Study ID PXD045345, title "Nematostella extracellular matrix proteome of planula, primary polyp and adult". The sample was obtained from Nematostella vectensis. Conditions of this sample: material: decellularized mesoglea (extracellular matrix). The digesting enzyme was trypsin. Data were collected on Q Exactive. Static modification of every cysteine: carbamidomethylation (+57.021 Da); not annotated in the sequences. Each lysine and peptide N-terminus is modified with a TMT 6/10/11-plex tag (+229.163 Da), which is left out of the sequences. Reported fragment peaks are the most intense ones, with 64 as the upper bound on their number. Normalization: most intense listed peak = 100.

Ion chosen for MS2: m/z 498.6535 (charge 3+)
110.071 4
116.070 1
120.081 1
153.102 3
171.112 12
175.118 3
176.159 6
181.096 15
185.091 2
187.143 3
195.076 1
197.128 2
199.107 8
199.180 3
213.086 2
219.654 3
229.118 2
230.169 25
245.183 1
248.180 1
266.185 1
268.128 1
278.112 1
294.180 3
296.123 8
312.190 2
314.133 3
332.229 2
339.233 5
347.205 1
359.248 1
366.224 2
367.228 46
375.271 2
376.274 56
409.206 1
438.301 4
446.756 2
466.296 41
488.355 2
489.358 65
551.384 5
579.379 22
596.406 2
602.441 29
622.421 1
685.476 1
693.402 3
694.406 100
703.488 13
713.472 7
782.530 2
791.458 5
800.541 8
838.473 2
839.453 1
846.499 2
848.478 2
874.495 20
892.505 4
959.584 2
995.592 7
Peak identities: imm(H) = 110.071, internal-PT-CO = 171.112, internal-PT-H2O = 181.096, internal-DP-CO = 185.091, internal-PT = 199.107, internal-DP = 213.086, internal-LD = 229.118, cleaved tag = 230.169, y2++ = 245.183, internal-PTL-H2O = 294.180, internal-DPT-H2O = 296.123, internal-PTL = 312.190, internal-DPT = 314.133, a1+ = 339.233, y1-NH3+ = 359.248, b1+ = 367.228, y1+ = 376.274, a2+ = 438.301, b6++ = 446.756, b2+ = 466.296, y2+ = 489.358, a3+ = 551.384, b3+ = 579.379, y3+ = 602.441, y4-H2O+ = 685.476, b4+ = 694.406, y4+ = 703.488, y5-H2O+ = 782.530, b5+ = 791.458, y5+ = 800.541, b6-H2O+ = 874.495, b6+ = 892.505
Match: HVLDPTLLK
Estimated confidence: 99%
Other possibilities: none close
PTMs: only the fixed ones
Chemical formula: C64[13C]8H122N14[15N]2O17
Mass error: +0.3 ppm
Cleavages seen: 8 of 8
Protein match: Urocanate hydratase (NEMVEDRAFT_v1g239590, A7RNH9)
Location: 663-671
Precursor neutral mass: 1492.939 Da
Order not shown by the fragments: none